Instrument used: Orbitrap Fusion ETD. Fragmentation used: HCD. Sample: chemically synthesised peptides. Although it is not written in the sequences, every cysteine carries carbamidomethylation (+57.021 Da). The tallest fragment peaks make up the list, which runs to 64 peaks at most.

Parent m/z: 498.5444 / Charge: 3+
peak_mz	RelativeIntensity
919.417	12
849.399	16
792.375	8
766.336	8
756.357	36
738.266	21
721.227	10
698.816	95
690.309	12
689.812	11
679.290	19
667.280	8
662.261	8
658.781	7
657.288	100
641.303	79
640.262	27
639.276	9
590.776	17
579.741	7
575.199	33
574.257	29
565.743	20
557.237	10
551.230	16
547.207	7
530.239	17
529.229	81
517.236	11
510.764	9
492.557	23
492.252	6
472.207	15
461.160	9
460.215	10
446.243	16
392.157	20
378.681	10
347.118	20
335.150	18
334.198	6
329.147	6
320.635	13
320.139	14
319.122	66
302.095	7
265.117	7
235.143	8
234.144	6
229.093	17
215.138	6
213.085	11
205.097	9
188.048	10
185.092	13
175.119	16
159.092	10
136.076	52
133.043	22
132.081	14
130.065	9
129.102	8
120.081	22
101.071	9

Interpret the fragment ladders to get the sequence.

Precursor m/z = 498.5444, charge = 3+, neutral mass = 1492.611 Da.

y series, C-terminal residue first, counted from water plus a proton (19.018):
y1 175.119: +156.101 = R
y2 335.150: +160.031 = C(+57.02)
y3 472.207: +137.057 = H
y4 529.229: +57.022 = G
y5 657.288: +128.059 = Q
y6 756.357: +99.069 = V
y7 919.417: +163.060 = Y
From the last y ion up to MH+: 574.20 = a gap (residues unknown)

b fragments, read from the N-terminus, starting with one proton (1.007):
b2 347.118: +346.111 = a gap consistent with C(+57.02) + W
b3 461.160: +114.042 = N
b4 575.199: +114.039 = N
b5 738.266: +163.067 = Y

The steps fix {346.111}NNYVQGHCR, where a mass stands for residues that they leave open.

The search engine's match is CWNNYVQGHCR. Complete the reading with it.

- C(cam)W: calculated 346.110, observed 346.111
The whole peptide comes to 1492.609 Da, against 1492.611 measured.

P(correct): 0.99
Marked peaks:
101.071 imm(Q)
133.043 a1
136.076 imm(Y)
159.092 imm(W)
175.119 y1
229.093 int. NN
265.117 y4++
319.122 a2
320.635 y5-NH3++
329.147 y5++
335.150 y2
347.118 b2
378.681 y6++
392.157 int. NNY
460.215 y7++
461.160 b3
472.207 y3
517.236 y8++
529.229 y4
530.239 y4 iso1
547.207 a4
565.743 y9-NH3++
574.257 y9++
575.199 b4
640.262 y5-NH3
657.288 y5
658.781 y10-NH3++
738.266 b5
756.357 y6
919.417 y7